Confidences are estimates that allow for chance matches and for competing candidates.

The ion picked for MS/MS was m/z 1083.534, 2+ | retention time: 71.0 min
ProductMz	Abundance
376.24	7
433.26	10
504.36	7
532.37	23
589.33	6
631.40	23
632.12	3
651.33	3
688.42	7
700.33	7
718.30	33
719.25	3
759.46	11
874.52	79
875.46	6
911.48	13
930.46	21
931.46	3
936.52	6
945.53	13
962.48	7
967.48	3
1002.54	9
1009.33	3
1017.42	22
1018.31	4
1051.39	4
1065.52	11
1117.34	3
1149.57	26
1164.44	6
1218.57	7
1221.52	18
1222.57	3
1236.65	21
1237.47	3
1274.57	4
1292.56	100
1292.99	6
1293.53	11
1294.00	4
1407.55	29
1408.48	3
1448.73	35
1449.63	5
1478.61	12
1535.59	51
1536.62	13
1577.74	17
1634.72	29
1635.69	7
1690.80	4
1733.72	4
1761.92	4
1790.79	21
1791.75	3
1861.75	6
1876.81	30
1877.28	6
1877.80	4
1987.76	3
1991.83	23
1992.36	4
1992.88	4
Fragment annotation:
m/z 589.33: y5
m/z 718.30: y6
m/z 930.46: y8
m/z 1017.42: y9
m/z 1164.44: y10
m/z 1221.52: y11
m/z 1292.56: y12
m/z 1407.55: y13
m/z 1478.61: y14
m/z 1535.59: y15
m/z 1634.72: y16
m/z 1733.72: y17
m/z 1790.79: y18
m/z 376.24: b1
m/z 433.26: b2
m/z 532.37: b3
m/z 631.40: b4
m/z 688.42: b5
m/z 759.46: b6
m/z 874.52: b7
m/z 945.53: b8
m/z 1002.54: b9
m/z 1149.57: b10
m/z 1236.65: b11
m/z 1448.73: b13
m/z 1577.74: b14
m/z 1690.80: b15
m/z 1761.92: b16
m/z 1876.81: b17
m/z 1991.83: b18
m/z 700.33: y6-H2O
m/z 1274.57: y12-H2O
m/z 1218.57: b11-H2O
m/z 504.36: a3
m/z 719.25: y6 13C
m/z 875.46: b7 13C
m/z 931.46: y8 13C
m/z 1018.31: y9 13C
m/z 1222.57: y11 13C
m/z 1237.47: b11 13C
m/z 1408.48: y13 13C
m/z 1449.63: b13 13C
m/z 1536.62: y15 13C
m/z 1635.69: y16 13C
m/z 1791.75: y18 13C
Sequence: (tmtpro)-AGVVGADAGFSPDELADDR
Confidence in the match: almost certain, 99%
Alternative assignments: none
Mods: a TMTpro tag on the N-terminus
Molecular formula: C86[13C]7H145N23[15N]2O34
Share of listed intensity explained: 88%
Backbone bonds with an ion: 17 of 18
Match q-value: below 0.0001
Protein match: Putative esterase (KY5_2483, A0A291Q6Z8)
Protein positions: 115-133
Taxon: Streptomyces formicae
Observed mass: 2165.053 Da
Order not shown by the fragments: P12-D13

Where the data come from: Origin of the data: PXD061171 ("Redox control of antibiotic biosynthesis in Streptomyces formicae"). organism=Streptomyces formicae. The sample: material: whole-cell biomass; medium: SFM agar; time: 5 days growth. The sample was digested using trypsin. Fragment spectra were generated by CID and measured on Orbitrap Eclipse. Fragments were measured at unit resolution, so match them within 0.5 m/z.